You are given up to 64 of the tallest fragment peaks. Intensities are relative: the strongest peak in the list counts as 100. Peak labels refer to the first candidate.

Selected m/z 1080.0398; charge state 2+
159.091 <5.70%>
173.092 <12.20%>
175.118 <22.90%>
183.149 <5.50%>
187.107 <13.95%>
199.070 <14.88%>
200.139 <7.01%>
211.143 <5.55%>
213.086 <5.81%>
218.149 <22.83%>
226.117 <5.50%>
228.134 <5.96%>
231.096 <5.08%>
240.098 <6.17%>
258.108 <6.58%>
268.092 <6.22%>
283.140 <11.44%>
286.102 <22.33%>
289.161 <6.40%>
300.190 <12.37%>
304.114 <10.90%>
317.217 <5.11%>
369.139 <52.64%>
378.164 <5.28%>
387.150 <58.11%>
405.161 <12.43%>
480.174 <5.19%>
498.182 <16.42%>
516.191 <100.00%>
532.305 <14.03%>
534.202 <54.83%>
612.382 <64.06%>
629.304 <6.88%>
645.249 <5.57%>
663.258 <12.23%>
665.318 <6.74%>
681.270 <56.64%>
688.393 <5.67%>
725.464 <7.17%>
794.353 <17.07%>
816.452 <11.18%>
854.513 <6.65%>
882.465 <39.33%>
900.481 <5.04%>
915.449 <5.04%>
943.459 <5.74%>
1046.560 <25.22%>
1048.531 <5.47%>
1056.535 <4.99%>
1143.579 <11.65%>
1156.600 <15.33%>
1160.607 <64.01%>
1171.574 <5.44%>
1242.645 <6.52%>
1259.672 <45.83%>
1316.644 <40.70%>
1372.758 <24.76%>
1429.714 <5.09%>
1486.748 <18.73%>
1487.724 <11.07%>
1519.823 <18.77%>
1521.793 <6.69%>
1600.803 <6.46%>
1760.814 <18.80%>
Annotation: 175.118 (y1 +R); 289.161 (y2 +N); 612.382 (y5 +PII); 725.464 (y6 +I); 854.513 (y7 +E); 1156.600 (y10 +C[+57.0215]AA); 1316.644 (y11 +C[+57.0215]); 1429.714 (y12 +I); 1486.748 (y13 +G); 1600.803 (y14 +N); 1760.814 (y15 +C[+57.0215]); 187.107 (b2 +SV); 300.190 (b3 +L)
Likeliest peptide: SVLVC[+57.0215]NGIC[+57.0215]C[+57.0215]AAEIPIINR
Estimated probability: 0.99
Formula: C90H155N27O28S3
Calculated mass: 2158.0697 Da
Error: -2.2 ppm
Bond coverage: 13 of 18
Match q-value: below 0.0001
Observed mass: 2158.065 Da

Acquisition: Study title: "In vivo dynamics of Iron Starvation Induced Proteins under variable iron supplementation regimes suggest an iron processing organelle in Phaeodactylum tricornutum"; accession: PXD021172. Species of origin: Phaeodactylum tricornutum. Sample conditions: material: cells. Enzymatic digestion was performed using trypsin. Data acquired on Q Exactive Plus.